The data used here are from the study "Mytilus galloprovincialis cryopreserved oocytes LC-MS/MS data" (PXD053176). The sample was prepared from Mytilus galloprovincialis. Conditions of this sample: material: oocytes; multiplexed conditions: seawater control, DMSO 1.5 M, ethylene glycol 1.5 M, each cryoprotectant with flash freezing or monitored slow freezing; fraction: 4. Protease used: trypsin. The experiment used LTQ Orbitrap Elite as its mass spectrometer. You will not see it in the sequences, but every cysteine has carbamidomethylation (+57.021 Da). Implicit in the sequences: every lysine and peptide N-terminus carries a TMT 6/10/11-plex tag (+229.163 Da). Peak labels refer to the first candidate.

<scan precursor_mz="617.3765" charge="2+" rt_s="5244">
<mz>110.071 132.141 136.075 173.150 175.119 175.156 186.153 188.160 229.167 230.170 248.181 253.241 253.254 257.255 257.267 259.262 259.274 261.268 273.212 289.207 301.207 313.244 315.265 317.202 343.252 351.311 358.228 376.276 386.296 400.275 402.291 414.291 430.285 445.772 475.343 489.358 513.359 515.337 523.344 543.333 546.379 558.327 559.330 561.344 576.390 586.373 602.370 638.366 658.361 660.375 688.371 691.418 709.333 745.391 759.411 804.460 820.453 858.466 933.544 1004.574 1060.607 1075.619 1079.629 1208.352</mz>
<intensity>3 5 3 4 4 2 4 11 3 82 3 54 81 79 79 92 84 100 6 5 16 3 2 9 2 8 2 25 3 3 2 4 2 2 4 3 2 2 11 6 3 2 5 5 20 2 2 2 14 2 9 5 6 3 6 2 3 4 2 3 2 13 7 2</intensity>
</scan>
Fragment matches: {"230.170": "whole tag", "273.212": "a1+", "301.207": "b1+", "376.276": "y1+", "386.296": "a2+", "414.291": "b2+", "489.358": "y2+", "515.337": "a3+", "543.333": "b3+", "576.390": "y3+", "658.361": "b4+", "691.418": "y4+", "745.391": "b5+", "820.453": "y5+", "933.544": "y6+"}
Candidate: AIEN[Deamidated]SLK
Confidence in the match: 90%
Monoisotopic mass: 1232.7382 Da; Precursor error: +0.2 ppm; Intensity explained: 21%; Cleavages seen: 6 of 6; Protein's organism: Mytilus galloprovincialis; Order not fixed by the main ion series: none